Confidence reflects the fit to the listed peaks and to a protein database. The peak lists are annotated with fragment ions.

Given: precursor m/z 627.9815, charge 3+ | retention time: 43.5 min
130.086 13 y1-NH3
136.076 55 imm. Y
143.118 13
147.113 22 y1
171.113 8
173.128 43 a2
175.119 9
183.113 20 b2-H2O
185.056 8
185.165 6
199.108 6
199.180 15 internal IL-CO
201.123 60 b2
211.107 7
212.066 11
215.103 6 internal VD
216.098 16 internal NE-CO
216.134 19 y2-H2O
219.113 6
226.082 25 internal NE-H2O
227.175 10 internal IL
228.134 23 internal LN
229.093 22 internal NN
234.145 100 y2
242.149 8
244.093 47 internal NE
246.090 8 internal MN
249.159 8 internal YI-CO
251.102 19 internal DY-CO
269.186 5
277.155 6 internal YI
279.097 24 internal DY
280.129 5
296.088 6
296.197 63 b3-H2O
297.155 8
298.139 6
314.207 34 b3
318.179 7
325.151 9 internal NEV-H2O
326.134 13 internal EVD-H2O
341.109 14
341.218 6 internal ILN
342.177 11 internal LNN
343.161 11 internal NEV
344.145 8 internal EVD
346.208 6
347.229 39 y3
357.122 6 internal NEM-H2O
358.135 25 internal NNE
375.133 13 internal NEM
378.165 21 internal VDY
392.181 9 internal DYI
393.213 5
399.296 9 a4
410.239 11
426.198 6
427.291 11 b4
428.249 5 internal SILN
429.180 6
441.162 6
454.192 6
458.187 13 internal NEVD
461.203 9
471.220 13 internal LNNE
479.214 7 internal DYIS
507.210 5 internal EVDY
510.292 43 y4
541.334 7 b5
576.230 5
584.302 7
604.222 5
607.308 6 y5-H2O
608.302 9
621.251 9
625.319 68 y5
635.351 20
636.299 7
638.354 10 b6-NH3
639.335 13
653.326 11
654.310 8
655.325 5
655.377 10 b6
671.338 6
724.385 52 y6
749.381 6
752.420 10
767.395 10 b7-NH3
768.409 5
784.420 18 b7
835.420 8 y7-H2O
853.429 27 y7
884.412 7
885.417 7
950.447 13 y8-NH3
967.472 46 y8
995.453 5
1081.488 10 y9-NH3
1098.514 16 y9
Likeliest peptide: ISILNNEMNEVDYISK
Certainty: 99%
Modified residues: none
Formula: C81H132N20O29S
Precursor error: +2.0 ppm
Explained intensity: 79%
Species: Aliivibrio salmonicida
Precursor neutral mass: 1880.923 Da

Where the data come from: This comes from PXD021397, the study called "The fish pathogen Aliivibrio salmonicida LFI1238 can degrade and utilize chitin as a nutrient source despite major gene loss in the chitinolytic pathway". The sample was taken from Aliivibrio salmonicida LFI1238. Experimental condition: strain: LFI1238; medium: minimal medium with 1% beta-chitin as sole carbon source; time: mid-exponential phase. The digesting enzyme was trypsin. How were the spectra acquired? On Q Exactive, using HCD.